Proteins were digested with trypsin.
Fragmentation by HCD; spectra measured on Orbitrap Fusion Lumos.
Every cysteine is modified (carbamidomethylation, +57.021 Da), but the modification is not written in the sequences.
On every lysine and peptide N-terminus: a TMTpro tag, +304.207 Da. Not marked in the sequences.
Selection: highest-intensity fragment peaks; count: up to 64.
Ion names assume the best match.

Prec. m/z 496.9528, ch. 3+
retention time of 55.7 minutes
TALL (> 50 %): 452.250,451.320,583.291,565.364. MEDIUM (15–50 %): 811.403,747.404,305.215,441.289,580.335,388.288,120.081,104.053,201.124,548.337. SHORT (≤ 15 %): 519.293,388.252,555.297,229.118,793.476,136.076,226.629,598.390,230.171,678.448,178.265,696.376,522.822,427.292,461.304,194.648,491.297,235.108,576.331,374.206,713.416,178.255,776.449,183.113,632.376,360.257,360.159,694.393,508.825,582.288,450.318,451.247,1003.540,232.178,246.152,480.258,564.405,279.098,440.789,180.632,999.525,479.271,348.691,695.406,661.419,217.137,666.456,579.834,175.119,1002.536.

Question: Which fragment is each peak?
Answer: {"452.250": "b1", "451.320": "y1", "583.291": "b2", "565.364": "y2", "811.403": "b4", "747.404": "b4-CH4SO", "305.215": "cleaved tag", "104.053": "immonium M", "201.124": "internal-LD-CO", "548.337": "y2-NH3", "519.293": "b2-CH4SO", "555.297": "a2", "229.118": "internal-LD", "793.476": "y4", "678.448": "y3", "696.376": "b3", "776.449": "y4-NH3", "632.376": "b3-CH4SO", "360.159": "internal-MLD", "661.419": "y3-NH3"}

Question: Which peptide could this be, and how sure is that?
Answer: M[Oxidation]MLDLNK (confident)

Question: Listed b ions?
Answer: b1, b2, b3 and b4.

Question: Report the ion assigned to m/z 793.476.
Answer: Peak m/z 793.476 -> y4: the last 4 residues (DLNK), charge 1+.

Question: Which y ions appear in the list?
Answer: y1, y2, y3 and y4.

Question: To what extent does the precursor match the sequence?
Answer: theoretical_mz=496.9518; error=+1.9 ppm.